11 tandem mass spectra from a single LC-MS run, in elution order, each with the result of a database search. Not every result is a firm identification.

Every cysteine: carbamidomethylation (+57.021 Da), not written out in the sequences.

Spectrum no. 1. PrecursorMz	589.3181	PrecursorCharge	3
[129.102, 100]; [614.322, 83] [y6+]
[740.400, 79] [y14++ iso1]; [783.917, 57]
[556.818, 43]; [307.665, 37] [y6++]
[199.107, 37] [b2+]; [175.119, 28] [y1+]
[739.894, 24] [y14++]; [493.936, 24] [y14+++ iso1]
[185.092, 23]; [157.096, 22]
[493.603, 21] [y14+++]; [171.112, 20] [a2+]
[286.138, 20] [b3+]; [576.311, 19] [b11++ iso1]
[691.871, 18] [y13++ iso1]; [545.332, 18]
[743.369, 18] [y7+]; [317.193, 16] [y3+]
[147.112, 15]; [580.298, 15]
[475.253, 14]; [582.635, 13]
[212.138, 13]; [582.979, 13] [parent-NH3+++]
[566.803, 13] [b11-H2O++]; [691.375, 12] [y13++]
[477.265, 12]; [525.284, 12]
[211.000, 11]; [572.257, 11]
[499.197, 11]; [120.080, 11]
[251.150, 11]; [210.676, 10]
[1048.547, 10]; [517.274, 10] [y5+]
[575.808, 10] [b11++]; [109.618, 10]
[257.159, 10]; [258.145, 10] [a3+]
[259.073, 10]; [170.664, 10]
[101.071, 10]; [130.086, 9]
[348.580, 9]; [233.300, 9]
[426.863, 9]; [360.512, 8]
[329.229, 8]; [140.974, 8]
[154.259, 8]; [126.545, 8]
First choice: TPSPPKSPTKEPAEAAR via the M+2 peak
Posterior probability: 99%
Competing matches: none
Elemental formula: C76H126N22O26; Calculated mass: 1762.9214 Da; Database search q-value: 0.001

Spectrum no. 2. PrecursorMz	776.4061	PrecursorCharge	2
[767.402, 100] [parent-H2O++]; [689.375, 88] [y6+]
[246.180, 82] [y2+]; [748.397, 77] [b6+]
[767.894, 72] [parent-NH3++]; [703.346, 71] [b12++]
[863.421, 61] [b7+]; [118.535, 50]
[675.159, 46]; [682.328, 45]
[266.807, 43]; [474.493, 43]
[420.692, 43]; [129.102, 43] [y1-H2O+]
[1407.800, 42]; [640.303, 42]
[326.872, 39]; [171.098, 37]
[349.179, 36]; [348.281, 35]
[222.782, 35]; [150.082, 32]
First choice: RLVYTN(+0.98)DKGEEVK
Posterior probability: 70%
Competing matches: none

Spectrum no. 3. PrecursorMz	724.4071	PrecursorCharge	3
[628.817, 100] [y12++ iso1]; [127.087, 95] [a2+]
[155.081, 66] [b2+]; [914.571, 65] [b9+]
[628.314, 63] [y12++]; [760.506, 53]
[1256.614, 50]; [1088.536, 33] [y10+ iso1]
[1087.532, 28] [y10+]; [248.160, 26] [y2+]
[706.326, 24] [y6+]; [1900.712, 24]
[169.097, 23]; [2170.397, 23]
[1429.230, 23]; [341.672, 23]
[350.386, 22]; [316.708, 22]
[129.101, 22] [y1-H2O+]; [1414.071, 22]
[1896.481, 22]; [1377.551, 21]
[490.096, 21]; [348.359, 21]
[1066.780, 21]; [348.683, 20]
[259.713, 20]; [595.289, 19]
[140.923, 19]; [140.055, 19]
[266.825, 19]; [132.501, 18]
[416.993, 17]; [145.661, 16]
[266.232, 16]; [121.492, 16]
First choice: GPPPKKPLVPAGPNIQSNETK via the M+2 peak
Posterior probability: 90%
Competing matches: none
Elemental formula: C97H161N27O29; Calculated mass: 2168.1954 Da; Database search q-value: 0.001

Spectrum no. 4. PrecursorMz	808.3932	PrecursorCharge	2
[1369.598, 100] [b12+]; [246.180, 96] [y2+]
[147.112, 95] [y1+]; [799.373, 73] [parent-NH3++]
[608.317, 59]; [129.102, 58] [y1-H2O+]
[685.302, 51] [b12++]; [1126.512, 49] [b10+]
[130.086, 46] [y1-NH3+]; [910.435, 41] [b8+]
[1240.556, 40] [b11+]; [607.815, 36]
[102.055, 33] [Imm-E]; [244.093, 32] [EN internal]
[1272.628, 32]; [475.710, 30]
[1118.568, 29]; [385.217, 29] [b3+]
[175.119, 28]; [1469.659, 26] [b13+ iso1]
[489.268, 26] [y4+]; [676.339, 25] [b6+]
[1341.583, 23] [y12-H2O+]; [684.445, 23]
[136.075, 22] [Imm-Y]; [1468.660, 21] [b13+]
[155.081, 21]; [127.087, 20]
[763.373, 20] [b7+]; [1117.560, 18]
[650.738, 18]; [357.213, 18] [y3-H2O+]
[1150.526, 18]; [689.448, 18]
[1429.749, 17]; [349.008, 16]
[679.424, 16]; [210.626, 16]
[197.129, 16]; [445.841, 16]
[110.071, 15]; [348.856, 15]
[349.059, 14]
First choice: RVEAGYSFSENEVK via the M+1 peak
Posterior probability: 99%
Competing matches: none
Elemental formula: C70H107N19O25; Calculated mass: 1613.7686 Da; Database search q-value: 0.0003

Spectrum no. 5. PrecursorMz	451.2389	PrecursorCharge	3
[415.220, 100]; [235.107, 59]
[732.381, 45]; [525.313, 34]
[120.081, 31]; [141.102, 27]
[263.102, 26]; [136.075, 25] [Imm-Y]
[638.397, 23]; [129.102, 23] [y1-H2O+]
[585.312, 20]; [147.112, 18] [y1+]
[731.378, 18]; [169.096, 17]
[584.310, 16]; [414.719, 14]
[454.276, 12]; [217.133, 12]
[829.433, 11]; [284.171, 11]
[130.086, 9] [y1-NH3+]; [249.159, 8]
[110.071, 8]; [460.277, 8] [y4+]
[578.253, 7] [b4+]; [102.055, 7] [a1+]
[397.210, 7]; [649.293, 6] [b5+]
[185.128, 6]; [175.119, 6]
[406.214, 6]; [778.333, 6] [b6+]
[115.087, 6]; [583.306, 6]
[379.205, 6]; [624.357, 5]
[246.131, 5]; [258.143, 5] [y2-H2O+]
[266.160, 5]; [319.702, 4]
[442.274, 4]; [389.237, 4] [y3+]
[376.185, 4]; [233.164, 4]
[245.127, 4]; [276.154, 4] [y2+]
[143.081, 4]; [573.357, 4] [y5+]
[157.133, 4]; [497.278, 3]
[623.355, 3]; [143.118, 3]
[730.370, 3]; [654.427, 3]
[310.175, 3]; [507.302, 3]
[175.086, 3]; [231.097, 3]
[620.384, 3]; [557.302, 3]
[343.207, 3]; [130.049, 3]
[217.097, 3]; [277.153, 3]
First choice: ERYEAELALEK via the M+1 peak
Posterior probability: 90%
Competing matches: none
Elemental formula: C59H95N15O21; Calculated mass: 1349.6827 Da; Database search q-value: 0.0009

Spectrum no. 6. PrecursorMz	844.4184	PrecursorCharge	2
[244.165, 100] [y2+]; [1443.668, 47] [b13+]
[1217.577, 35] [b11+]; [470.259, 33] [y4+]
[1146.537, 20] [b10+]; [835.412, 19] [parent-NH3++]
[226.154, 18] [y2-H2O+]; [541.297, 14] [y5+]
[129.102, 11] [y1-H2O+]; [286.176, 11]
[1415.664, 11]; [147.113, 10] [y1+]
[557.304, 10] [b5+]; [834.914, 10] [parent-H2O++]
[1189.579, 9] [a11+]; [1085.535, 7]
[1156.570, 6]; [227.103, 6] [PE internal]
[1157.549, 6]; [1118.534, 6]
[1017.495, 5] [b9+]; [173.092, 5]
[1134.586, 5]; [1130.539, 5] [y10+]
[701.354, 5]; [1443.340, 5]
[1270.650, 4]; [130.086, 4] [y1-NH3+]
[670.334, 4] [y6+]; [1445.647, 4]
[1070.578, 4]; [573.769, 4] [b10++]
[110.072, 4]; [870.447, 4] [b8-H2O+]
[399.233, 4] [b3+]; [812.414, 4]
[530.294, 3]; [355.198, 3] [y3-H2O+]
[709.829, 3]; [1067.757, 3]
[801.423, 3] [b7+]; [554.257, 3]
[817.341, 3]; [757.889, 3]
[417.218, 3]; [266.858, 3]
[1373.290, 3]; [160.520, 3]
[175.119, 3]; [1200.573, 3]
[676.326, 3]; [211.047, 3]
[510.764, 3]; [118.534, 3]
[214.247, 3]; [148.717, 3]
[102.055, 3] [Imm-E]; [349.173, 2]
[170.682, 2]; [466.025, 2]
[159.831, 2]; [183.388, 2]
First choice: RLESAPFSEEAPEPK via the M+1 peak
Posterior probability: 99%
Competing matches: none
Elemental formula: C74H115N19O26; Calculated mass: 1685.8261 Da; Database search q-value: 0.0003

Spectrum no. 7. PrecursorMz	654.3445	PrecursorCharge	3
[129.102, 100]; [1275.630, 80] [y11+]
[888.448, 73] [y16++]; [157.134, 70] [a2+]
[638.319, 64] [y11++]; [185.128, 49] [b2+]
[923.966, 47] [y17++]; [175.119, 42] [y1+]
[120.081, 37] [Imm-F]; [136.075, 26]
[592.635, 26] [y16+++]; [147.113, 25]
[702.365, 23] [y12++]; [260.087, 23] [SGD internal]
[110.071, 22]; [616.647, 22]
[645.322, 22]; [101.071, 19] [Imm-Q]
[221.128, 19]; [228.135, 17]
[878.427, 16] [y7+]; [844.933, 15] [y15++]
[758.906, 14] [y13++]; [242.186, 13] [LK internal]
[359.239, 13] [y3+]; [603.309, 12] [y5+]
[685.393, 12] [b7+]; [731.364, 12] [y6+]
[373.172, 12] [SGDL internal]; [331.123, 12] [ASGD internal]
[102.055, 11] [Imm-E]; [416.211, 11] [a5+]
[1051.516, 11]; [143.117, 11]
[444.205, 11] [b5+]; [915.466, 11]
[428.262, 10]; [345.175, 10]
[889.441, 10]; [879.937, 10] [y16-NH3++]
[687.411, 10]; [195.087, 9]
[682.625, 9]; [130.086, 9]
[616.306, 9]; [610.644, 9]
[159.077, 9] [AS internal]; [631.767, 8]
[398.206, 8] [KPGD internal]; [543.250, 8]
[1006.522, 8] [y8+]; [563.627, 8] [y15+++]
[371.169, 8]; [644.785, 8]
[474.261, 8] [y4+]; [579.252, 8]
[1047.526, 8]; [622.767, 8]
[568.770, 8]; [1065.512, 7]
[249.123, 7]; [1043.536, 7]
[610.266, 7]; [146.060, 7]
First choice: IASGDLKPGDKFQEDALR via the M+1 peak
Posterior probability: 99%
Competing matches: none
Elemental formula: C85H138N24O29; Calculated mass: 1959.0062 Da; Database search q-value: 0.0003

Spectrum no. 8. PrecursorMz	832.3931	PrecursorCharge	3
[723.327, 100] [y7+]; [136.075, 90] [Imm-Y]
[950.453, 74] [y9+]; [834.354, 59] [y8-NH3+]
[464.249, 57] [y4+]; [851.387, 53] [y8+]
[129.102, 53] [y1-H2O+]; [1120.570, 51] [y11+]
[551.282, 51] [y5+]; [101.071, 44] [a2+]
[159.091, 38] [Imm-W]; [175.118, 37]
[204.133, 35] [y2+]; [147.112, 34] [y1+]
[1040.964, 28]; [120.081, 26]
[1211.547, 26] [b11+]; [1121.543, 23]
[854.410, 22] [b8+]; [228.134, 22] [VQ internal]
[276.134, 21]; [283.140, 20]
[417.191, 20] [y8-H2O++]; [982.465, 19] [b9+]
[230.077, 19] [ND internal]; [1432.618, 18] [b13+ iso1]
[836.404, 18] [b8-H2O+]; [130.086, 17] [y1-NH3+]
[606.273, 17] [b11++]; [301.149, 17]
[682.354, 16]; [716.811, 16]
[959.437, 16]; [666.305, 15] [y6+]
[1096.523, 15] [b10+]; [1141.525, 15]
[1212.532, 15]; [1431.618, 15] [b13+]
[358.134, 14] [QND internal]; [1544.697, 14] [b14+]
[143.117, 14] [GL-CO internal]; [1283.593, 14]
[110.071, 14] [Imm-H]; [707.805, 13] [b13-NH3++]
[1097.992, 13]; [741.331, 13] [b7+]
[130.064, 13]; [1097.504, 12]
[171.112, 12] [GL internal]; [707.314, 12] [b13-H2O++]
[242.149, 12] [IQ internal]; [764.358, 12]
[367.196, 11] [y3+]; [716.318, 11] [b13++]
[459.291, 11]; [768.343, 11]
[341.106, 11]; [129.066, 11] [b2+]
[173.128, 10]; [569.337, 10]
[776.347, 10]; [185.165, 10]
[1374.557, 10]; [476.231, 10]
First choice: GAWTHTSIQNDYGLVQGDSPYGK via the M+1 peak
Posterior probability: 99%
Competing matches: none
Elemental formula: C110H160N30O37; Calculated mass: 2493.1561 Da; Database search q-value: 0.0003

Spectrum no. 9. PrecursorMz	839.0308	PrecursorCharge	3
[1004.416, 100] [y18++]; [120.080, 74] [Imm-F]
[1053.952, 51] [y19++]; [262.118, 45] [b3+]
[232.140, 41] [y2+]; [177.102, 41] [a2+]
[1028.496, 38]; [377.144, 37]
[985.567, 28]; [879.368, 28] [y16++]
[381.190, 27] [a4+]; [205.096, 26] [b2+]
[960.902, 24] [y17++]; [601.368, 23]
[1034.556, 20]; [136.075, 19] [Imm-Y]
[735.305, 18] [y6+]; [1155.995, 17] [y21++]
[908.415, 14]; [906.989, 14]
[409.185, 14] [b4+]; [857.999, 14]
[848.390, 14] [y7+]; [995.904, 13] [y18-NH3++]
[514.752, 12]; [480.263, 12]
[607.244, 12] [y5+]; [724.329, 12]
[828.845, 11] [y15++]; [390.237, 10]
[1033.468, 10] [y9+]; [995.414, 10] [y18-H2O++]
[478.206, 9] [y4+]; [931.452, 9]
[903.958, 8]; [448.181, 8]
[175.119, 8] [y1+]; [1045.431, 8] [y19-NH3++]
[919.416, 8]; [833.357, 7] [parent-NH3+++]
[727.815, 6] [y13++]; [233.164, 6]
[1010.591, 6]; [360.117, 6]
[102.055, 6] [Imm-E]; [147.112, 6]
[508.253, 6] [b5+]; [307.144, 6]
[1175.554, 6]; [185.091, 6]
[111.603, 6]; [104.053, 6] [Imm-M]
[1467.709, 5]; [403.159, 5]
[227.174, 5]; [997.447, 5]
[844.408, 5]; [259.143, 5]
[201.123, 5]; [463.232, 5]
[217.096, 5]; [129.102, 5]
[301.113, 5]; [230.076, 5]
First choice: GFGFVSYTSDAEAQNALQEMDGR, carrying a sodium ion in place of a proton (+21.982 Da) at an undetermined site
Posterior probability: 90%
Competing matches: none

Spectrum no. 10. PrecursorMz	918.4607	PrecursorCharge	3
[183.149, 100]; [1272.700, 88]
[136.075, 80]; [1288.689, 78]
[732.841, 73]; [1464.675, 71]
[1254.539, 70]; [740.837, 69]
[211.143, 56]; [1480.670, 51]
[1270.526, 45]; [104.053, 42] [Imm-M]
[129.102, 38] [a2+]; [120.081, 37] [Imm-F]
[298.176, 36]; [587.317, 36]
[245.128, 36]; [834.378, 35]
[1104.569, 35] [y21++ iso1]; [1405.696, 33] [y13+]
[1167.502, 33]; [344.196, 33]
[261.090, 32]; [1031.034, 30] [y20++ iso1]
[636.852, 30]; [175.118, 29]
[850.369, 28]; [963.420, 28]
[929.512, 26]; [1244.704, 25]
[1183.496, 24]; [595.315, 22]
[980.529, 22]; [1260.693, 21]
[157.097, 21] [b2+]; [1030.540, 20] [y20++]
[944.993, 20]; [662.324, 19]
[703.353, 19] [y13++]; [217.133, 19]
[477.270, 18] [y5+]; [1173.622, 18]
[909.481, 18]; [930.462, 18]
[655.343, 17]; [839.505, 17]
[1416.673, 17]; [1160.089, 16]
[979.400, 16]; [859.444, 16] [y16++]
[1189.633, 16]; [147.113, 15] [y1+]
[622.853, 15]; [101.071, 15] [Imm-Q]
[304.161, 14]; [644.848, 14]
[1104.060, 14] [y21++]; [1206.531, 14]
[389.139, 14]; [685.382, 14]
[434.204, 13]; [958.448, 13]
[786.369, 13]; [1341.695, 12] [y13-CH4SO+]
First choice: GVMEQFTAAVAQLPDNM(+15.99)KDIVSSGVK via the M+2 peak
Posterior probability: 75%
Competing matches: GVMEQFTAAVAQ(+0.98)LPDNM(+15.99)KDIVSSGVK via the M+1 peak, probability 10%; GVMEQ(+0.98)FTAAVAQLPDNM(+15.99)KDIVSSGVK via the M+1 peak, probability 5%
The extra dalton could be deamidation or an isotope peak.

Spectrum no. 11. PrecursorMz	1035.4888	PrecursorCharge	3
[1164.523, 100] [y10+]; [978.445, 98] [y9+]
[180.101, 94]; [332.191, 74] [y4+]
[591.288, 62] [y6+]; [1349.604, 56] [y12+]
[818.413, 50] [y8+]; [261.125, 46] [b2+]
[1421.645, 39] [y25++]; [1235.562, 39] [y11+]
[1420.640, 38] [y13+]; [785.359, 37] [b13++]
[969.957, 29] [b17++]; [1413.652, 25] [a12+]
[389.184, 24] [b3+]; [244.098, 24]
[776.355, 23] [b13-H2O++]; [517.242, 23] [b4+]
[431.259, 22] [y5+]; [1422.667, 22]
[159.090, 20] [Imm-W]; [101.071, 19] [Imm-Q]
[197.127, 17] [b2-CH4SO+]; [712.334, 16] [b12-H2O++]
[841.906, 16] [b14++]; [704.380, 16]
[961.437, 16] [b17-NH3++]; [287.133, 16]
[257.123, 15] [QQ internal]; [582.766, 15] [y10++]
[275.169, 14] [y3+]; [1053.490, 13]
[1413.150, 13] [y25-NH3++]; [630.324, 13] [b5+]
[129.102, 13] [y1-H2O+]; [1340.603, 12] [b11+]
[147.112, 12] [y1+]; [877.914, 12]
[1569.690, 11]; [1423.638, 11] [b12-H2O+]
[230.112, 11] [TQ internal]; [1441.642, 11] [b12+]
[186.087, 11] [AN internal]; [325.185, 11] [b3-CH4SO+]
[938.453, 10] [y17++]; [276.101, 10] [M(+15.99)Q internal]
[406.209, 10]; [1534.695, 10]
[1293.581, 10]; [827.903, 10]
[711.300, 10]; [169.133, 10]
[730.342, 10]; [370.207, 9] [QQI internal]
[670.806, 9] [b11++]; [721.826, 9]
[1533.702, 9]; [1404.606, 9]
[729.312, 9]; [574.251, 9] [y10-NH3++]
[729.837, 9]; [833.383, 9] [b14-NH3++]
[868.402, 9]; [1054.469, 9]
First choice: LM(+15.99)QQIDEDHTLTQLANAWCNICVGGAK via the M+2 peak
Posterior probability: 99%
Competing matches: none
Elemental formula: C130H208N38O44S3; Calculated mass: 3101.4369 Da; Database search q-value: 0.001

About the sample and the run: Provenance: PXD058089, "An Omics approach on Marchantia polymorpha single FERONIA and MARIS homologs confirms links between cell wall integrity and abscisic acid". Sample organism: Marchantia polymorpha. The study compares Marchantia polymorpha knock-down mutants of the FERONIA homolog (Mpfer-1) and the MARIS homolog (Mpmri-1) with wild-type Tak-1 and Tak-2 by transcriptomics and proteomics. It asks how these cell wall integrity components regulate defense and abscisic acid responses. Conditions of this sample: run type: fraction series; material: thallus with rhizoids; pooled conditions: Tak-1, Tak-2, Mpfer-1, Mpmri-1; extract: strong cation exchange fractionation; fraction: SCX fraction 8. The protease used was trypsin. Acquisition details: instrument Q Exactive Plus, fragmentation HCD.